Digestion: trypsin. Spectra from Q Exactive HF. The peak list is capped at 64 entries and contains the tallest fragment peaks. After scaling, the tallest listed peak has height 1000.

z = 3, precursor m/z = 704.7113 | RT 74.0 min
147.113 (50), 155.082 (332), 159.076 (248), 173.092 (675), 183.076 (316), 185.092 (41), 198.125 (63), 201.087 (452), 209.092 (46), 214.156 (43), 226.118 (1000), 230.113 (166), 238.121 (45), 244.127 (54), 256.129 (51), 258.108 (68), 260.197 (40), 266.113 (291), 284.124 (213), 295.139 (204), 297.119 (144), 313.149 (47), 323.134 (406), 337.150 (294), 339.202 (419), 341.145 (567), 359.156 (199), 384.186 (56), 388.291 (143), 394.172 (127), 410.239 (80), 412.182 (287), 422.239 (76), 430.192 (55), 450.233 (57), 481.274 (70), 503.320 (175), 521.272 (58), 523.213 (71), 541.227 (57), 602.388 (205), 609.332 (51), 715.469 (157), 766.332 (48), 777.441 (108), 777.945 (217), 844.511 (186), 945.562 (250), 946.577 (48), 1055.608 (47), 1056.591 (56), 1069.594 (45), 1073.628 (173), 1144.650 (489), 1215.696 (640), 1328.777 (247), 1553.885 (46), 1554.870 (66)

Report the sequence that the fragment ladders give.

The precursor's neutral mass is 2111.112 Da, given m/z 704.7113 and charge 3+.

y series read C-terminus first; origin at water plus a proton (19.018):
y1 147.113: +128.095 = K
y2 260.197: +113.084 = L/I
y3 388.291: +128.094 = K
y4 503.320: +115.029 = D
y5 602.388: +99.068 = V
y6 715.469: +113.081 = L/I
y7 844.511: +129.042 = E
y8 945.562: +101.051 = T
y9 1073.628: +128.066 = Q
y10 1144.650: +71.022 = A
y11 1215.696: +71.046 = A
y12 1328.777: +113.081 = L/I
y14 1553.885: +225.108 = a mass that would fit P + Q
Gap between the last y ion and the whole peptide (MH+): 558.23 = residues left unassigned

b series read N-terminus first; origin at a proton (1.007):
b2 201.087: +200.080 = a mass that would fit A + E
b4 359.156: +158.069 = a mass that would fit A + S, or G + T
b5 430.192: +71.036 = A

b 430.192 plus y 1553.885 differs from the neutral mass plus two protons by 129.05 = E

These steps get as far as [200.080][158.069]AE[225.108]LAAQTELVDKLK, leaving the gaps open. L stands for leucine or isoleucine, which have the same mass.

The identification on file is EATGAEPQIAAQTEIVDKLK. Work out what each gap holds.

200.080: EA, 200.080 by calculation
158.069: TG, 158.069 by calculation
225.108: PQ, 225.111 by calculation
Whole peptide: calculated 2111.111 Da, measured 2111.112.

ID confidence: very strong
Marked peaks: [(147.113, "y1"), (159.076, "TG internal"), (173.092, "a2"), (183.076, "b2-H2O"), (198.125, "PQ-CO internal"), (201.087, "b2"), (226.118, "PQ internal"), (230.113, "QT internal"), (244.127, "DK internal"), (258.108, "GAE internal"), (260.197, "y2"), (284.124, "b3-H2O"), (339.202, "PQI internal"), (341.145, "b4-H2O"), (359.156, "b4"), (388.291, "y3"), (410.239, "PQIA internal"), (412.182, "b5-H2O"), (430.192, "b5"), (481.274, "PQIAA internal"), (503.320, "y4"), (541.227, "b6-H2O"), (602.388, "y5"), (609.332, "PQIAAQ internal"), (715.469, "y6"), (766.332, "b8-H2O"), (777.441, "y14^2+"), (844.511, "y7"), (945.562, "y8"), (1055.608, "y9-H2O"), (1056.591, "y9-NH3"), (1073.628, "y9"), (1144.650, "y10"), (1215.696, "y11"), (1328.777, "y12"), (1553.885, "y14")]